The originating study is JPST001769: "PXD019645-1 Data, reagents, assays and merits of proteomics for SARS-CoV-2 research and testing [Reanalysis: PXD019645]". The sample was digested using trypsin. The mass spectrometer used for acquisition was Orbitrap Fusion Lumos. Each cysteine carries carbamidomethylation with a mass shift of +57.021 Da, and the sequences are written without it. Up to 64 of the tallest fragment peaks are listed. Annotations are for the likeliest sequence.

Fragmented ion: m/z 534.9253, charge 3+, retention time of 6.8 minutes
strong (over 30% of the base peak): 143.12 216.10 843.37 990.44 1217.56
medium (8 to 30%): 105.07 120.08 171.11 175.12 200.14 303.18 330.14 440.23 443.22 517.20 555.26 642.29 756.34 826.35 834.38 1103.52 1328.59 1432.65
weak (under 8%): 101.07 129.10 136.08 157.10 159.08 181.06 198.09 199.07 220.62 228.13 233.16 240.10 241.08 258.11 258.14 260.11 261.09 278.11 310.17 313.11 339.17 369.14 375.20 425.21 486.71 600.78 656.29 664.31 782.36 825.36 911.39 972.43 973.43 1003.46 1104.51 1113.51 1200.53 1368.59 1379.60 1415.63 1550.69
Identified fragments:
101.07	immonium Q
120.08	immonium F
143.12	a2
171.11	b2
175.12	y1
198.09	internal SQ-H2O
200.14	internal NL-CO
216.10	internal SQ
220.62	y3^2
228.13	internal NL
258.14	b3
303.18	y2
330.14	internal SQN
375.20	internal NLF
440.23	y3
443.22	internal LSQN
486.71	y8-H2O^2
555.26	y4
600.78	y10-NH3^2
642.29	y5
664.31	y11-H2O^2
756.34	y6
825.36	y7-H2O
826.35	y7-NH3
843.37	y7
972.43	y8-H2O
990.44	y8
1103.52	y9
1200.53	y10-NH3
1217.56	y10
1328.59	y11-NH3
1415.63	y12-NH3
1432.65	y12
Putative peptide: GLSQNLFSNSDHQR
Confidence in the match: 99%
Also possible: n/a
PTMs: none
Elemental formula: C66H103N23O24
Mass error: -0.3 ppm
Order taken from the database: G1-L2